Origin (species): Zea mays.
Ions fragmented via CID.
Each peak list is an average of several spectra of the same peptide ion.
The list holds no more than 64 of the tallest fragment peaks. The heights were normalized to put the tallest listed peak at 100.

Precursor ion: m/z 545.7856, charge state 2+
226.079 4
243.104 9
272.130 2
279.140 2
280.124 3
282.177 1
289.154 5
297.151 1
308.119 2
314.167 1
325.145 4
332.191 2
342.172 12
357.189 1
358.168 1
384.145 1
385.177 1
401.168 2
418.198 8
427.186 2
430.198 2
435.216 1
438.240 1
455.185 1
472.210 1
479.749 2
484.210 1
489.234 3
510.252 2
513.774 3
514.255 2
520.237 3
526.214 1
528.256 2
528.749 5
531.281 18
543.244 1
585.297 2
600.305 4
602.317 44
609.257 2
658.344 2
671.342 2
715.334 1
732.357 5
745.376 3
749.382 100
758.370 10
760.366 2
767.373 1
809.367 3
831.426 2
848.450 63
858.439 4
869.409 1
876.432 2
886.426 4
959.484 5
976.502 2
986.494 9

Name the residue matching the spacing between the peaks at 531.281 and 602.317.
The separation is 71.036, consistent with alanine (A) at residue mass 71.037.

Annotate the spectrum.
289.154 [y2 +NR], 418.198 [y3 +E], 531.281 [y4 +I], 602.317 [y5 +A], 749.382 [y6 +F], 848.450 [y7 +V], 976.502 [y8 +Q], 243.104 [b2 +NQ], 342.172 [b3 +V], 489.234 [b4 +F], 272.130 [y2-NH3], 401.168 [y3-NH3], 514.255 [y4-NH3], 732.357 [y6-NH3], 831.426 [y7-NH3], 959.484 [y8-NH3], 479.749 [y8-H2O(2+)], 226.079 [b2-NH3], 325.145 [b3-NH3], 472.210 [b4-NH3], 543.244 [b5-NH3], 314.167 [internal AIE], 332.191 [internal FAI]

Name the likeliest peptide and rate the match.
NQVFAIENR
Match confidence: 99%

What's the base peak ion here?
The peak at m/z 749.382 belongs to y6, i.e. the last 6 residues (FAIENR), charge 1+.

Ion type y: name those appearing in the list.
y2, y3, y4, y5, y6, y7 and y8.